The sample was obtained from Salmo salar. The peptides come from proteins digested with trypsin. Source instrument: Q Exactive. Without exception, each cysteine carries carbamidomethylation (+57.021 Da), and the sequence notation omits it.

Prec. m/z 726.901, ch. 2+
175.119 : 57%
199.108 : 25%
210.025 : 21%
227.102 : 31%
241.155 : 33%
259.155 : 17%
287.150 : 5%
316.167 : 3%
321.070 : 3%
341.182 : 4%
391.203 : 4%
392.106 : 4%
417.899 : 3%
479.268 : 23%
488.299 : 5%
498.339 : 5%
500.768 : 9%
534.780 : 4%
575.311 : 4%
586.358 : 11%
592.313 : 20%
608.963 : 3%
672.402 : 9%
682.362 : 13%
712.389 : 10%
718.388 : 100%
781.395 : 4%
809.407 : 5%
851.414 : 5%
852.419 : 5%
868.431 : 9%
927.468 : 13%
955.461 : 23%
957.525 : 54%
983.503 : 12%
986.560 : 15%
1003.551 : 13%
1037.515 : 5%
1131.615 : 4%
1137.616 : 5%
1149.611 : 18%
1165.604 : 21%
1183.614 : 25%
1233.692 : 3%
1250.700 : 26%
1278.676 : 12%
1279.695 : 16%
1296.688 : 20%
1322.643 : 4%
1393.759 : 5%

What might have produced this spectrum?
RFYSQVSSPLLR
Probability: 99%

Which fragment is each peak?
y1 (175.119); b2-NH3 (287.150); b6++ (391.203); y4 (498.339); y10++ (575.311); y6 (672.402); prec-NH3++ (718.388); b6 (781.395); b7 (868.431); a8 (927.468); b8 (955.461); y9 (986.560); y10-H2O (1131.615); y10 (1149.611); b10 (1165.604); b11 (1278.676); y11 (1296.688)